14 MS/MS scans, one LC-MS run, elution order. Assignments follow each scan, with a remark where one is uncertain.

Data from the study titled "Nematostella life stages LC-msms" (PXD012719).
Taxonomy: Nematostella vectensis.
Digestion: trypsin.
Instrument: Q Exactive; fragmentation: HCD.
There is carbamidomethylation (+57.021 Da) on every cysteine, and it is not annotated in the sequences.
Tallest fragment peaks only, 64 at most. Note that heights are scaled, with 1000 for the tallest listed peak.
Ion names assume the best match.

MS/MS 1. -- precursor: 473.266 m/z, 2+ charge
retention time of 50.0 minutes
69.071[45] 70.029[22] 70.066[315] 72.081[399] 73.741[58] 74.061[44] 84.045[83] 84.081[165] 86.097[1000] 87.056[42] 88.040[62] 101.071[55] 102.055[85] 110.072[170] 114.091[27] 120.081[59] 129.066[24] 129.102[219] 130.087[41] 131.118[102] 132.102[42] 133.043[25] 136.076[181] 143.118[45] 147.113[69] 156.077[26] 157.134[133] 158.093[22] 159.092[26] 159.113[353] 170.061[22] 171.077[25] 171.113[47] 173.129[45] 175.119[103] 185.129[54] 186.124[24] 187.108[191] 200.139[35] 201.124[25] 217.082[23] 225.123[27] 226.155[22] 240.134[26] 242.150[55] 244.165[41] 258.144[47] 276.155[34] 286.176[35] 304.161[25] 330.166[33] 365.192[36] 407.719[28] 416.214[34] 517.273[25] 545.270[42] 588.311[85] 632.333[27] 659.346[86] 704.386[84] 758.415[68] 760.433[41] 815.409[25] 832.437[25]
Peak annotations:
175.119,y1 +R
517.273,y4 +VQD
588.311,y5 +A
659.346,y6 +A
758.415,y7 +V
187.108,b2 +SV
286.176,b3 +V
158.093,y1-NH3
159.113,a2
242.150,internal VAA
72.081,Imm-V
84.045,Imm-Q-NH3
88.040,Imm-D
101.071,Imm-Q
Suggested sequence: SVVAAVQDR as its M+1 isotope (0.65); or IQSELVEK (0.05)
Neutral mass: 944.517 Da (M+1 peak)

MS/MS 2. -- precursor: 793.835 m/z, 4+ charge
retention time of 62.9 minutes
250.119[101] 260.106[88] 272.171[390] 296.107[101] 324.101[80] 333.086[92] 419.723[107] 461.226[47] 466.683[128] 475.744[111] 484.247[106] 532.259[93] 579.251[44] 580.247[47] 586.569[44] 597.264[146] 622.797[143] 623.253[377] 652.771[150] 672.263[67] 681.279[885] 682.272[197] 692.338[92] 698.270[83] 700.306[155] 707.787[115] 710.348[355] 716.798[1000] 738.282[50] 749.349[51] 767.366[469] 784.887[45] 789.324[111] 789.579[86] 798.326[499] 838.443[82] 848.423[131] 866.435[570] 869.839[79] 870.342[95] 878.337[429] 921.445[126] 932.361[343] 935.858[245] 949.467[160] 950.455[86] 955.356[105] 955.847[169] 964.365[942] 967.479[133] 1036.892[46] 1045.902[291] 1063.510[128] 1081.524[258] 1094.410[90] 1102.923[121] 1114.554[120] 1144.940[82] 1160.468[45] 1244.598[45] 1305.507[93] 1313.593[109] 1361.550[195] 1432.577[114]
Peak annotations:
623.253,y5
738.282,y6 +D
932.361,y8 +HG
466.683,y8++
1160.468,y10 +LD
652.771,y12++ +GS
1361.550,y13 +G
681.279,y13++
1432.577,y14 +A
716.798,y14++
798.326,y15++ +Y
878.337,y16++ +C
935.858,y17++ +D
964.365,y18++ +G
1045.902,y19++ +Y
1102.923,y20++ +N
597.264,b6
710.348,b7 +I
767.366,b8 +G
866.435,b9 +V
967.479,b10 +T
484.247,b10++
1081.524,b11 +N
1244.598,b12 +Y
622.797,b12++
260.106,y4-NH3++
672.263,y13-H2O++
707.787,y14-H2O++
869.839,y16-NH3++
955.356,y18-H2O++
955.847,y18-NH3++
1036.892,y19-H2O++
1094.410,y20-NH3++
1144.940,y21-NH3++
579.251,b6-H2O
692.338,b7-H2O
749.349,b8-H2O
848.423,b9-H2O
949.467,b10-H2O
1063.510,b11-H2O
532.259,b11-H2O++
700.306,b14-NH3++
838.443,a9
789.324,precursor-NH3++++
296.107,internal CY-CO
324.101,internal CY
333.086,internal GDC
789.579,precursor-NH3++++ M+1
870.342,y16-NH3++ M+1
Suggested sequence: ATGHTEIGVTNYGDCYAGGSLDHGDSSNCR as its M+1 isotope (0.99)
Protein's organism: Nematostella vectensis
Neutral mass: 3171.311 Da (M+1 peak)
Order not fixed by the main ion series: A1-E6, G19-S20, L21-D22, H23-G24, S26-R30

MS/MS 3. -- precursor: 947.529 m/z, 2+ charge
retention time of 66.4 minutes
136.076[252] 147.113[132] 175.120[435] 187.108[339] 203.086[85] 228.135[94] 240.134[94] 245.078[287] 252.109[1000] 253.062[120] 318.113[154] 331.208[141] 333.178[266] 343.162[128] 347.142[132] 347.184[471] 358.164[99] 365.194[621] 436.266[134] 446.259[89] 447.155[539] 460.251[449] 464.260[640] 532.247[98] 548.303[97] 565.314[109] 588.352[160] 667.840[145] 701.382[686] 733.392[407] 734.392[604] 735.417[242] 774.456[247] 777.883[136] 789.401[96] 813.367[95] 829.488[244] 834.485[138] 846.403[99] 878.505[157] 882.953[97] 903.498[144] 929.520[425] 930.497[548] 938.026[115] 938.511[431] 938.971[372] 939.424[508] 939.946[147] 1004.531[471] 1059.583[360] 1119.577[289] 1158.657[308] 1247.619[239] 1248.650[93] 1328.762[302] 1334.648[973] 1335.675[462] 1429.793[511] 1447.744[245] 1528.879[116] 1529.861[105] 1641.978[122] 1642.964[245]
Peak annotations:
147.113,y1 +K
333.178,y3 +GE
446.259,y4 +L
701.382,y7 +PSA
829.488,y8 +K
1059.583,y10 +TE
1158.657,y11 +V
1328.762,y13 +GL
1429.793,y14 +T
1528.879,y15 +V
878.505,y17++ +NL
252.109,b2 +HN
365.194,b3 +L
464.260,b4 +V
565.314,b5 +T
735.417,b7 +GL
834.485,b8 +V
347.184,b3-H2O
436.266,a4
938.026,precursor-H2O++
938.511,precursor-NH3++
Suggested sequence: HNLVTGLVTEKPSALGEK as its M+1 isotope (0.99)
Protein's organism: Nematostella vectensis
Neutral mass: 1893.043 Da (M+1 peak)
Order not fixed by the main ion series: G6-L7, T9-E10, P12-A14, G16-E17

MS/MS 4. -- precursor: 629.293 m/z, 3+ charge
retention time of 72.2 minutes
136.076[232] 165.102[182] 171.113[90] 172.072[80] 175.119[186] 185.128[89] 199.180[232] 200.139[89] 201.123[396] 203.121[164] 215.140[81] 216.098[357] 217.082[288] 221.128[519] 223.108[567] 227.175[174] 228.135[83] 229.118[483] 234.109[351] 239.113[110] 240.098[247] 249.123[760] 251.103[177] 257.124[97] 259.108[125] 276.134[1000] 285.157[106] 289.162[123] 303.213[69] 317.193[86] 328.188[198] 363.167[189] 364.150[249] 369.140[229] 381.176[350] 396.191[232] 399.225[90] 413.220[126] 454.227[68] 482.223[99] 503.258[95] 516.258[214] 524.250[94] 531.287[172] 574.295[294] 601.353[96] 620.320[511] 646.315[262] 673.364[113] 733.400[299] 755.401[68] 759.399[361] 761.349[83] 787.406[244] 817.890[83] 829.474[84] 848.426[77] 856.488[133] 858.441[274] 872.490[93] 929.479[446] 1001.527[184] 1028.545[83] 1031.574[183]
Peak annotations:
175.119,y1 +R
303.213,y2 +K
733.400,y6
848.426,y7 +D
761.349,y13++
817.890,y14++ +L
251.103,b2 +SY
223.108,a2
136.076,Imm-Y
Suggested sequence: SYLN(deam)GQNMQDPFGEKR as its M+1 isotope (0.40); or SYLNGQN(deam)MQDPFGEKR as its M+1 isotope (0.10)
Neutral mass: 1884.857 Da (M+1 peak)

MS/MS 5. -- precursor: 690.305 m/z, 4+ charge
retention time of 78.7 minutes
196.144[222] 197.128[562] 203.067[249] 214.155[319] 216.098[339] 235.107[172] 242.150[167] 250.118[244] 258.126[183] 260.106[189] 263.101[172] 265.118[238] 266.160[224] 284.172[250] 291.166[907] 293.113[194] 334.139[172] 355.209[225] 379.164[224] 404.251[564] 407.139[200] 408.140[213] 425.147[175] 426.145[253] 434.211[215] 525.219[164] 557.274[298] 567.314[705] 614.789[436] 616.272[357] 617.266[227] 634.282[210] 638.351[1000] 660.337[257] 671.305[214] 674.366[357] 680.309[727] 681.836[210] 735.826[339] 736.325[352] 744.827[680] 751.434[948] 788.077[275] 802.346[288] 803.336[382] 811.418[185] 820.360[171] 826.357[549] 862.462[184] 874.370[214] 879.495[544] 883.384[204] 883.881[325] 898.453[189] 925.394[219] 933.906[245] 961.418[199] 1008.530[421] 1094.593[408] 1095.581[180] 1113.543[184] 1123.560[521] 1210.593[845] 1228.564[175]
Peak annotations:
284.172,y2 +HK
355.209,y3 +A
674.366,y6 +GYV
811.418,y7 +H
898.453,y8 +S
1113.543,y10 +TN
557.274,y10++
1228.564,y11 +D
614.789,y11++
680.309,y12++ +M
744.827,y13++ +E
826.357,y14++ +Y
883.384,y15++ +N
933.906,y16++ +T
242.150,b2 +QI
634.282,b5 +YDN
820.360,b6 +W
266.160,y2-H2O
671.305,y12-H2O++
735.826,y13-H2O++
736.325,y13-NH3++
925.394,y16-NH3++
616.272,b5-H2O
802.346,b6-H2O
803.336,b6-NH3
874.370,b7-NH3
214.155,a2
379.164,internal TNY
883.881,y15++ M+1
Suggested sequence: QIYDNWATNYEMDTNSHGYVAHK as its M+1 isotope (0.98)
Protein's organism: Nematostella vectensis
Neutral mass: 2757.191 Da (M+1 peak)
Order not fixed by the main ion series: Q1-I2, Y3-N5, T14-N15, G18-V20, H22-K23

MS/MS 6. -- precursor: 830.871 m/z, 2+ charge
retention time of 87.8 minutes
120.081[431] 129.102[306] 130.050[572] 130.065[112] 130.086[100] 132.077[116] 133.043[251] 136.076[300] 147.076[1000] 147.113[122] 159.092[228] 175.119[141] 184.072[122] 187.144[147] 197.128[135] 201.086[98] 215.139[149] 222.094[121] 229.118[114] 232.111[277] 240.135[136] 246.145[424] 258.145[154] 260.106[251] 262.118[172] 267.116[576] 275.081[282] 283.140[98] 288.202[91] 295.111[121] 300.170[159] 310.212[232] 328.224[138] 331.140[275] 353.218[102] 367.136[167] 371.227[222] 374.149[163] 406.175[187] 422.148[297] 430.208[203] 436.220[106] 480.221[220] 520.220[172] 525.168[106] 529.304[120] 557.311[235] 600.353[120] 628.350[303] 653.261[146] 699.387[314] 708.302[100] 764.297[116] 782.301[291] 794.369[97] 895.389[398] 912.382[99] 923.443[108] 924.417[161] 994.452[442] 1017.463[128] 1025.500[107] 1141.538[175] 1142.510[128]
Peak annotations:
147.076,y1 +Q
246.145,y2 +V
406.175,y3 +C
520.220,y4 +N
295.111,b2 +MY
525.168,b4 +DD
653.261,b5 +K
782.301,b6 +E
895.389,b7 +I
994.452,b8 +V
708.302,b11++ +FNC
130.050,y1-NH3
229.118,y2-NH3
764.297,b6-H2O
267.116,a2
232.111,internal CV-CO
240.135,internal KE-H2O
258.145,internal KE
260.106,internal CV
262.118,internal FN
275.081,internal NC
353.218,internal KEI-H2O
371.227,internal KEI
374.149,internal NCV
422.148,internal FNC
120.081,Imm-F
133.043,Imm-C(cam)
136.076,Imm-Y
Suggested sequence: MYDDKEIVFNCVQ (0.99)
Protein's organism: Nematostella vectensis
Neutral mass: 1659.727 Da
Order not fixed by the main ion series: M1-Y2

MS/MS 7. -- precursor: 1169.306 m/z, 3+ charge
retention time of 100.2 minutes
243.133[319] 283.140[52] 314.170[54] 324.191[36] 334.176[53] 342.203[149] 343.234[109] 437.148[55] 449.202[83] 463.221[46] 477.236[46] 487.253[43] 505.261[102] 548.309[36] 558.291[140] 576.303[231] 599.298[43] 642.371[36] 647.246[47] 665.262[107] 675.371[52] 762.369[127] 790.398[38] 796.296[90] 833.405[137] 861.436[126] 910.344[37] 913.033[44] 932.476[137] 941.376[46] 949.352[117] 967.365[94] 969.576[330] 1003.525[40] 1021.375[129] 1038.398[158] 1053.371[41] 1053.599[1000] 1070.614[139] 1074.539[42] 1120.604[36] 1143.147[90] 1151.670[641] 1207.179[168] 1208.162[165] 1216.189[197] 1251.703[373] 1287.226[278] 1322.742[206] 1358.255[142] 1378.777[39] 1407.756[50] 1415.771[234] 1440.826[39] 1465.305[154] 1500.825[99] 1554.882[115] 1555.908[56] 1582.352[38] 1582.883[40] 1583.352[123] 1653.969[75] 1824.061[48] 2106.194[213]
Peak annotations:
343.234,y3 +PVK
969.576,y9
1070.614,y10 +T
1440.826,y14
1554.882,y15 +N
1653.969,y16 +V
1824.061,y18 +GL
2106.194,y21 +PGQ
1053.599,y21++
1151.670,y23++ +PV
1216.189,y24++ +E
1251.703,y25++ +A
1287.226,y26++ +A
1322.742,y27++ +A
1358.255,y28++ +A
1415.771,y29++ +D
1465.305,y30++ +V
1500.825,y31++ +A
1582.352,y32++ +Y
243.133,b2 +EL
342.203,b3 +V
505.261,b4 +Y
576.303,b5 +A
675.371,b6 +V
790.398,b7 +D
861.436,b8 +A
932.476,b9 +A
1003.525,b10 +A
1074.539,b11 +A
1143.147,y23-NH3++
1207.179,y24-H2O++
324.191,b3-H2O
487.253,b4-H2O
558.291,b5-H2O
548.309,a5
283.140,internal PGQ
334.176,internal VYA
449.202,internal YAVD
Suggested sequence: ELVYAVDAAAAEPVPGQGLVNGSLLTPSGKKEPVK as its M+1 isotope (0.99)
Protein's organism: Nematostella vectensis
Neutral mass: 3504.896 Da (M+1 peak)
Order not fixed by the main ion series: E1-L2, P13-V14, P15-Q17, G18-L19, G22-L25, P27-E32, P33-K35

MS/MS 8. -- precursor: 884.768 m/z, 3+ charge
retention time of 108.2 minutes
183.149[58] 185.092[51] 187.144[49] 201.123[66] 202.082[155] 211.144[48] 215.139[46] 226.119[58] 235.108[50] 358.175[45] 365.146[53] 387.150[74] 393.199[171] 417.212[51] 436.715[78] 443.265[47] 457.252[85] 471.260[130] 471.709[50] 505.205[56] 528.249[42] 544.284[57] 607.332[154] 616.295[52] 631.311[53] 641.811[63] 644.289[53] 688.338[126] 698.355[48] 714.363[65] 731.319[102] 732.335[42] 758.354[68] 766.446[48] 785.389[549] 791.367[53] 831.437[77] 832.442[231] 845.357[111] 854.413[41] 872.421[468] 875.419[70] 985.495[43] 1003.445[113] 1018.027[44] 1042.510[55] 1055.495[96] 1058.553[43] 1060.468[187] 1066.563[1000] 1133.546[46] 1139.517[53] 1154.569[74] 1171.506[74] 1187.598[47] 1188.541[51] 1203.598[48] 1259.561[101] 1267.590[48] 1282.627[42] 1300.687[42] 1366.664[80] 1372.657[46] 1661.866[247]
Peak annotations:
457.252,y4
544.284,y5 +S
631.311,y6 +S
688.338,y7 +G
785.389,y8 +P
393.199,y8++
872.421,y9 +S
436.715,y9++
758.354,y16++
854.413,y9-H2O
387.150,internal PSSD
Suggested sequence: VSLSFLSSDSLPSSDSGISPGSSPQGR as its M+1 isotope (0.90)
Protein's organism: Nematostella vectensis
Neutral mass: 2651.282 Da (M+1 peak)
Order not fixed by the main ion series: V1-L11, P12-I18, P24-R27

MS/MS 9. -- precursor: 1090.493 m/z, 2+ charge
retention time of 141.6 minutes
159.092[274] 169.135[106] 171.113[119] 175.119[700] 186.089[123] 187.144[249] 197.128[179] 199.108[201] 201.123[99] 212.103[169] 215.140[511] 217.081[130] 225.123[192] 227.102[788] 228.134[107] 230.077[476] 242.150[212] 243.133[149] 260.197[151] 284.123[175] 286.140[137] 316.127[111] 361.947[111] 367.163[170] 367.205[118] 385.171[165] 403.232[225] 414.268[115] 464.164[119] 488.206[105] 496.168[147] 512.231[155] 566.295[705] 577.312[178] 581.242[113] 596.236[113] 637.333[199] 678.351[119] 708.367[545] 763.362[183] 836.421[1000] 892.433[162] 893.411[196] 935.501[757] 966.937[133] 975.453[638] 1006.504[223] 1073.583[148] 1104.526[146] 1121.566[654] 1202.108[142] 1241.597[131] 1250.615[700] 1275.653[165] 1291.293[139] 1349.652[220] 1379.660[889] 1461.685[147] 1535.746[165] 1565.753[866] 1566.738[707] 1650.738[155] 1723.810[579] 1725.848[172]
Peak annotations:
175.119,y1 +R
403.232,y3 +LD
566.295,y4 +Y
637.333,y5 +A
708.367,y6 +A
836.421,y7 +Q
935.501,y8 +V
1121.566,y9 +W
1250.615,y10 +E
1379.660,y11 +E
1565.753,y12 +W
1723.810,y14 +GT
975.453,y16++ +PE
230.077,b2 +DN
966.937,y16-NH3++
496.168,b5-NH3
596.236,b6-H2O
199.108,internal PE-CO
212.103,internal NP
227.102,internal PE
228.134,internal VQ
284.123,internal PEG
316.127,internal WE
385.171,internal PEGT
159.092,Imm-W
Suggested sequence: DNPEGTWEEWVQAAYLDR as its M+1 isotope (0.99)
Protein's organism: Nematostella vectensis
Neutral mass: 2178.971 Da (M+1 peak)
Order not fixed by the main ion series: D1-N2, P3-E4, G5-T6, L16-D17

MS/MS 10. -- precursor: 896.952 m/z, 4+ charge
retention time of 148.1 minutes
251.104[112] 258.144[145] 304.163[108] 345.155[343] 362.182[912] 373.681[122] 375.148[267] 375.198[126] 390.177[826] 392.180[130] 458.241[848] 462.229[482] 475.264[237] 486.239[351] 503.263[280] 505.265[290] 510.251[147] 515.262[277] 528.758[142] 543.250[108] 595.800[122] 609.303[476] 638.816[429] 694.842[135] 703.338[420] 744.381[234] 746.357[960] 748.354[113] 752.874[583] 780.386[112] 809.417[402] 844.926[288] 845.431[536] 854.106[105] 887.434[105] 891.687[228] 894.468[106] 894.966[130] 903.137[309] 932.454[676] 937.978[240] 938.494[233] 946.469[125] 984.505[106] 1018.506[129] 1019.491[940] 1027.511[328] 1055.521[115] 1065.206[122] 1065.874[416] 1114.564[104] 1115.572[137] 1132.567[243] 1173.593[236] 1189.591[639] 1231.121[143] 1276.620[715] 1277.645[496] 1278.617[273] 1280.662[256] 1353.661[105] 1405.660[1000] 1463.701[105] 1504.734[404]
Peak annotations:
304.163,y2 +ER
375.198,y3 +A
462.229,y4 +S
609.303,y5 +F
373.681,y6++ +H
845.431,y7 +V
932.454,y8 +S
1019.491,y9 +S
510.251,y9++
1132.567,y10 +L
1189.591,y11 +G
1276.620,y12 +S
638.816,y12++
1405.660,y13 +E
703.338,y13++
1504.734,y14 +V
752.874,y14++
809.417,y15++ +L
844.926,y16++ +A
894.468,y17++ +V
937.978,y18++ +S
946.469,y26+++
1027.511,y28+++ +GW
1065.206,y29+++ +I
390.177,b4
503.263,b5 +I
746.357,b7 +GW
1114.564,y10-H2O
486.239,b5-NH3
543.250,b6-NH3
1463.701,b13-H2O
362.182,a4
475.264,a5
258.144,internal SVA
375.148,internal GWM
894.966,y17++ M+1
1115.572,y10-H2O M+1
Suggested sequence: AGNFIGWMFVDDKNLSVALVESGLSSVHFSAER as its M+2 isotope (0.65); or AGNFIGWMFVDDKN(deam)LSVALVESGLSSVHFSAER as its M+1 isotope (0.35)
Protein's organism: Nematostella vectensis
Neutral mass: 3583.779 Da (M+2 peak)

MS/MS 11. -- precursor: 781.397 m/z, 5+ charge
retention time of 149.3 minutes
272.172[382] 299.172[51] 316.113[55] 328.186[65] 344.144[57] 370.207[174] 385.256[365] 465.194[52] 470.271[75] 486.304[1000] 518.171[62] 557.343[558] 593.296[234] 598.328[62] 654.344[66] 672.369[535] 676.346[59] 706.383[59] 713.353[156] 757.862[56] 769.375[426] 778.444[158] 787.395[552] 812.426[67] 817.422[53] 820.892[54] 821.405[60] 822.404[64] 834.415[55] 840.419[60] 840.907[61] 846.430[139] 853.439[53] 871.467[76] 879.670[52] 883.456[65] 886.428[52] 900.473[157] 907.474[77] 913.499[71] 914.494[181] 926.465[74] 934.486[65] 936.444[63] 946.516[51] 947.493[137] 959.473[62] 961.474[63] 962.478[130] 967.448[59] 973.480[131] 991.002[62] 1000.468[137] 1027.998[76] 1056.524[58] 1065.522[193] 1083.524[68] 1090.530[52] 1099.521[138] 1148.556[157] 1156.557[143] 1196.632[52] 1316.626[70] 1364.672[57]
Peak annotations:
272.172,y2 +PR
385.256,y3 +L
486.304,y4 +T
557.343,y5 +A
672.369,y6 +D
787.395,y7 +D
900.473,y8 +L
1364.672,y12
370.207,b4
871.467,b9
991.002,b20++
1148.556,b23++ +AED
846.430,b25+++ +IK
769.375,y7-H2O
883.456,y8-NH3
853.439,b18-NH3++
299.172,internal LGQ
316.113,internal AED
344.144,internal LDD
Suggested sequence: ALGQGPLAYLTAASHGLTEEAEDIKSTFELDDATLPR as its M+2 isotope (0.90)
Neutral mass: 3901.949 Da (M+2 peak)
Order not fixed by the main ion series: A1-Q4, G5-Y9, L10-E20, A21-D23, I24-K25, S26-E29, P36-R37

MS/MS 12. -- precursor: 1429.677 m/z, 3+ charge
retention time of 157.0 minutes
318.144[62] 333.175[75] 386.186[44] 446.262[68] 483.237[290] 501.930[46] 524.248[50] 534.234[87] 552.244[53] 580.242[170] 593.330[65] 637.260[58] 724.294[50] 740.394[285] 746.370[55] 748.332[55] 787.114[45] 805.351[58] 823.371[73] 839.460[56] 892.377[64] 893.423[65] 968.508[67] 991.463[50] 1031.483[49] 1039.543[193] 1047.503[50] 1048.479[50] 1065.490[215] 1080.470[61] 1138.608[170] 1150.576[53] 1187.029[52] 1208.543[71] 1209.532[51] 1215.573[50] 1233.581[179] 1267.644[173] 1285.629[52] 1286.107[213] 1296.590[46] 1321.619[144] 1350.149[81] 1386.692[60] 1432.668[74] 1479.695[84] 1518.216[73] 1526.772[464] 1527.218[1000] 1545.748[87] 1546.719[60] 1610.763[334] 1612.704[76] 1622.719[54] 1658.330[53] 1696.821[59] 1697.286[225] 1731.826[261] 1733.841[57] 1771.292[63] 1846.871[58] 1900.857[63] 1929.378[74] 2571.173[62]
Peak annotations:
333.175,y3 +GEK
446.262,y4 +L
593.330,y5 +F
740.394,y6 +F
839.460,y7 +V
968.508,y8 +E
1039.543,y9 +A
1138.608,y10 +V
1267.644,y11 +E
1545.748,y13 +DY
1731.826,y14 +W
2571.173,y21
1286.107,y21++
1350.149,y22++ +K
1527.218,y25++ +PPC
1697.286,y29++
1900.857,y32++ +PYF
1929.378,y33++ +G
746.370,b7
893.423,b8 +F
1065.490,b10 +GD
1233.581,b12 +PA
1518.216,y25-H2O++
1215.573,b12-H2O
318.144,internal GPY
386.186,internal PCK
483.237,internal PPCK
580.242,internal PYFGD
Suggested sequence: LEVSGPYFGDPAPPCKPGPCWQ(deam)LWDYEVAEVFFLGEK as its M+1 isotope (0.90)
Protein's organism: Nematostella vectensis
Neutral mass: 4286.009 Da (M+1 peak)
Order not fixed by the main ion series: L1-S4, P6-Y7, G9-D10, P11-A12, P13-C15, P17-L23, D25-Y26, G35-K37

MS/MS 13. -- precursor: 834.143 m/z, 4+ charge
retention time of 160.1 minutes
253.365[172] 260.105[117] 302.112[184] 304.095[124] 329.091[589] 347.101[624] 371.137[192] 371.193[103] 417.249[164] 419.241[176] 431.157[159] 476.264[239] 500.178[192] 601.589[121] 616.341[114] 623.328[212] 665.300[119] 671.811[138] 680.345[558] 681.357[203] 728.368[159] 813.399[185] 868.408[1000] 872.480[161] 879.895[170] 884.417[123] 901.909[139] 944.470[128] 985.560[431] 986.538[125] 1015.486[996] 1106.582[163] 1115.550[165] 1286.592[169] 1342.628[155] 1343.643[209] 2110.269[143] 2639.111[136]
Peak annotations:
419.241,y3 +PFR
476.264,y4 +G
623.328,y5 +F
680.345,y6 +G
868.408,y8 +GM
1015.486,y9 +F
1286.592,y12 +GDV
347.101,b3 +EGC
329.091,b3-H2O
304.095,internal MGD
Suggested sequence: EGCLPGTFIHPSYVQDIMGDVFGMGFGPFR as its M+2 isotope (0.90)
Protein's organism: Nematostella vectensis
Neutral mass: 3332.543 Da (M+2 peak)
Order not fixed by the main ion series: E1-C3, L4-M18, G19-V21, G23-M24, P28-R30

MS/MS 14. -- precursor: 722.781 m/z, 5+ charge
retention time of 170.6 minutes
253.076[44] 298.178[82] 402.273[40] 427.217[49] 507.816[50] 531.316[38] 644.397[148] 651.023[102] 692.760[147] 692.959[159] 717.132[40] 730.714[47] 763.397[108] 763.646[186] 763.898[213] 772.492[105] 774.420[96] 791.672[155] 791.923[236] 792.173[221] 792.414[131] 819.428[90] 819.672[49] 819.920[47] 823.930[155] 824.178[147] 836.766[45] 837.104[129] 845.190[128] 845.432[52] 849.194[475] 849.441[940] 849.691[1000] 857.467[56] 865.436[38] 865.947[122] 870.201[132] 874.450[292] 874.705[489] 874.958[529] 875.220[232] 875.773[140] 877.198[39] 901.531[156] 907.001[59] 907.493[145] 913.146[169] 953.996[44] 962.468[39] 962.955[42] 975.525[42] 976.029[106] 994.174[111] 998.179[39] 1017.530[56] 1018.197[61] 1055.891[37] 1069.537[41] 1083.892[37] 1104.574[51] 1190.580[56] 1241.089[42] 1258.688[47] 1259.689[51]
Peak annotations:
402.273,y4
531.316,y5 +E
644.397,y6 +L
772.492,y7 +K
901.531,y8 +E
507.816,y9++ +I
1258.688,y11 +ED
857.467,y15++
907.001,y16++ +V
975.525,y17++ +H
836.766,y22+++
1017.530,y27+++
1069.537,b19++
865.436,b23+++
298.178,b3-H2O
427.217,b4-H2O
837.104,y22+++ M+1
976.029,y17++ M+1
1259.689,y11 M+1
Suggested sequence: ITTELADKLDGMIQEHVQDLVEDIEKLEAALK as its M+2 isotope (0.75); or ITTELADKLDGMIQ(deam)EHVQDLVEDIEKLEAALK as its M+1 isotope (0.10)
Protein's organism: Nematostella vectensis
Neutral mass: 3608.869 Da (M+2 peak)